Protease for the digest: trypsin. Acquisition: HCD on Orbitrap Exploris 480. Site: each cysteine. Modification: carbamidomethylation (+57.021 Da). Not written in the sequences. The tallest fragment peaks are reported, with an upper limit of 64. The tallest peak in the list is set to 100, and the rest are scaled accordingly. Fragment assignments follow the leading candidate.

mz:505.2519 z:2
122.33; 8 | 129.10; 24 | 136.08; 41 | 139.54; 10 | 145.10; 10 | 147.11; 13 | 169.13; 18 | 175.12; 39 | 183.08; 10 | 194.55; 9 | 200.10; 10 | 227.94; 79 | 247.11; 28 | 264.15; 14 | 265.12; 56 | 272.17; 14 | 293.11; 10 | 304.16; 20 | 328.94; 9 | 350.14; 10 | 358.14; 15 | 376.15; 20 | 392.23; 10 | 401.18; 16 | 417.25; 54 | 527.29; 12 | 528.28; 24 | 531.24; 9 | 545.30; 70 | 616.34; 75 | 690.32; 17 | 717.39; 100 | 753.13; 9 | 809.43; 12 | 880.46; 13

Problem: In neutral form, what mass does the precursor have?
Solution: 1008.489 Da = 2 × (m/z − 1.00728).

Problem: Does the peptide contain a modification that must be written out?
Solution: No.

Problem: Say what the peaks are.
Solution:
* 136.08 = imm Y
* 175.12 = y(1)+
* 200.10 = int(AQ)
* 264.15 = y(4)-H2O++
* 265.12 = a(2)+
* 293.11 = b(2)+
* 304.16 = y(2)+
* 376.15 = b(3)-H2O+
* 417.25 = y(3)+
* 527.29 = y(4)-H2O+
* 528.28 = y(4)-NH3+
* 545.30 = y(4)+
* 616.34 = y(5)+
* 717.39 = y(6)+
* 880.46 = y(7)+

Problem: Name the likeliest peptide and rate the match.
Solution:
#1 EYTAQLER - very high

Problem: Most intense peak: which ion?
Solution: That's y(6)+ at m/z 717.39, in other words the last 6 residues (TAQLER), charge 1+.